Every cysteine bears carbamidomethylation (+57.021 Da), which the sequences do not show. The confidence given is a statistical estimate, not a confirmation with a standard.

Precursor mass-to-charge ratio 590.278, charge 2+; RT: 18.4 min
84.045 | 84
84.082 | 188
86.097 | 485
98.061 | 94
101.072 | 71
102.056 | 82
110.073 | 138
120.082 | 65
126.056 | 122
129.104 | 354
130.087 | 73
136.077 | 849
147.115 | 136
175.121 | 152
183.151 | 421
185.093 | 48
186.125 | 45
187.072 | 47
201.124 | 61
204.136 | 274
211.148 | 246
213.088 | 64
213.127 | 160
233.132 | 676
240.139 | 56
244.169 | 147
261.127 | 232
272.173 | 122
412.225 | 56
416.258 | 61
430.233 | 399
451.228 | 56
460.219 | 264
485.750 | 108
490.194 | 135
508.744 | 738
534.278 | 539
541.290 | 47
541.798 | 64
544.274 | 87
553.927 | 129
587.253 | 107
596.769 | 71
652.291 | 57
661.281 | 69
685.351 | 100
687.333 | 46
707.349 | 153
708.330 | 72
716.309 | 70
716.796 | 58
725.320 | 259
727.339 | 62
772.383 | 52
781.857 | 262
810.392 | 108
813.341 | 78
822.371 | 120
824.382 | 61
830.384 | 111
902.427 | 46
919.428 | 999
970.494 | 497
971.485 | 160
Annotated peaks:
919.428  y8
136.077  imm. Y
508.744  y9^2
233.132  a2
430.233  y4
129.104  y1-H2O
204.136  y2
460.219  y8^2
261.127  b2
84.082  imm. K-NH3
707.349  y6
147.115  y1
822.371  y7
587.253  PPDYN internal
544.274  y5
84.045  imm. E-H2O
102.056  imm. E
130.087  y1-NH3
213.088  PD internal
412.225  y4-H2O
185.093  PD-CO internal
186.125  y2-H2O
Peptide candidates:
* YPPDYNPEGK (confidence 99%)
Modified residues: none
Calculated mass: 1178.5244 Da
Cleavages seen: 8 of 9
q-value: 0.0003
From protein: X-ray repair cross-complementing protein 6 (XRCC6, P12956)
Position in protein: 530-539
Observed mass: 1178.541 Da
Residues whose order the peaks leave open: P7-E8

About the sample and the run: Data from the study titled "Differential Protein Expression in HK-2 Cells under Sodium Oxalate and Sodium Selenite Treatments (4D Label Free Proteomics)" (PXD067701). Sample species: Homo sapiens. Sample details: strain: HK-2; material: cells; treatment: sodium oxalate. The protease used was trypsin. Instrument: Q Exactive (fragmentation by HCD).